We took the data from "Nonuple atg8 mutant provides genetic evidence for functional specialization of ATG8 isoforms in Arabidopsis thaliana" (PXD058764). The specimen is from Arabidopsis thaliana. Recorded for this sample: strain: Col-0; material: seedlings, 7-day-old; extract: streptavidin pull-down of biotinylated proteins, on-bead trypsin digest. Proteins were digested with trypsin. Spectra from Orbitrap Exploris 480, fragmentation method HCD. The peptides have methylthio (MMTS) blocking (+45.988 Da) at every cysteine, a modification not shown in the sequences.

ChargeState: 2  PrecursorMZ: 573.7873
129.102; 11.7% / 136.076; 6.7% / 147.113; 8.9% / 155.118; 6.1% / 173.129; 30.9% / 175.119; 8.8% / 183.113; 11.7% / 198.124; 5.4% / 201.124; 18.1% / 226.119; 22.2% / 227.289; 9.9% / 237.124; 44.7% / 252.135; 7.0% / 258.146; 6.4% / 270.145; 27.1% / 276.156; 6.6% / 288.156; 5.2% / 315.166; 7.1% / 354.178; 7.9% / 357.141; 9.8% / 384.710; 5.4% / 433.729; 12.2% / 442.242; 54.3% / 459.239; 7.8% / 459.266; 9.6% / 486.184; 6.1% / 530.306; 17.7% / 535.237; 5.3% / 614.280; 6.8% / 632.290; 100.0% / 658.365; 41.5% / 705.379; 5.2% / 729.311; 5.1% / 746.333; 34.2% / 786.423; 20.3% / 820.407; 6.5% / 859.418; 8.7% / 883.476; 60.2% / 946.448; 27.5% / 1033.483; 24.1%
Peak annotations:
y1	147.113
y2	276.156
y5	535.237
y6	632.290
y7	746.333
y8	859.418
y9	946.448
y10	1033.483
b2	201.124
b3	288.156
y1-H2O	129.102
y2-H2O	258.146
y6-H2O	614.280
y7-NH3	729.311
b2-H2O	183.113
b3-H2O	270.145
a2	173.129
SLN internal	315.166
PGSD internal	357.141
PGSDE internal	486.184
Call: LSSLNPGSDEK (99%)
Formula: C47H79N13O20 | Calculated monoisotopic mass: 1145.5564 Da | Precursor mass error: +3.2 ppm | Matched intensity: 50% | Bond coverage: 8 of 10 | Order taken from the database: G7-D9